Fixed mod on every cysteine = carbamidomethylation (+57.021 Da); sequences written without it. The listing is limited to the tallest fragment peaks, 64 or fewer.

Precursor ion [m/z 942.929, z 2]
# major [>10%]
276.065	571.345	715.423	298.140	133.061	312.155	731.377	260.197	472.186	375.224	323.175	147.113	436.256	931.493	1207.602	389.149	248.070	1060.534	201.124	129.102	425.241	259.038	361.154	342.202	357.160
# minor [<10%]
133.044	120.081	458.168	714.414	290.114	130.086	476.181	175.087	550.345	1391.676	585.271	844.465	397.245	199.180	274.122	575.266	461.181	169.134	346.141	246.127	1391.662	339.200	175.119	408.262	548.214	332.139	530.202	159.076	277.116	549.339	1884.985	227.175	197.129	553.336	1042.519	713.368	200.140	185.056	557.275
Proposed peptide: DCLSW[Oxidation]FESICPVDLK
P(correct): 0.90
Also possible: none found
PTMs: oxidation on W5
Share of listed intensity explained: 63%
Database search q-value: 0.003
Precursor neutral mass: 1883.843 Da
Order not shown by the fragments: D1-C2, P11-V12
Ion assignments: 147.113 [y1], 260.197 [y2], 375.224 [y3], 571.345 [y5], 731.377 [y6], 844.465 [y7], 931.493 [y8], 1060.534 [y9], 1207.602 [y10], 276.065 [b2], 389.149 [b3], 476.181 [b4], 129.102 [y1-H2O], 130.086 [y1-NH3], 553.336 [y5-H2O], 713.368 [y6-H2O], 1042.519 [y9-H2O], 1391.662 [y11-H2O], 458.168 [b4-H2O], 248.070 [a2], 361.154 [a3], 169.134 [int PV-CO], 197.129 [int PV], 201.124 [int LS], 246.127 [int CL-CO], 274.122 [int CL], 277.116 [int FE], 290.114 [int SW[Oxidation]], 312.155 [int PVD], 357.160 [int CPV], 425.241 [int PVDL], 472.186 [int CPVD], 120.081 [imm(F)], 133.044 [imm(C(cam))]

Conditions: The study covers Spodoptera frugiperda and Trichoplusia ni. Recorded for this sample: strain: Sf21; material: cells; extract: tryptic peptides, high pH reversed-phase prefractionated; method: MaxQuant Andromeda peak list, HCD FTMS. The proteins underwent trypsin digestion. Fragment m/z values are singly charged equivalents where a charge could be assigned, and as recorded otherwise.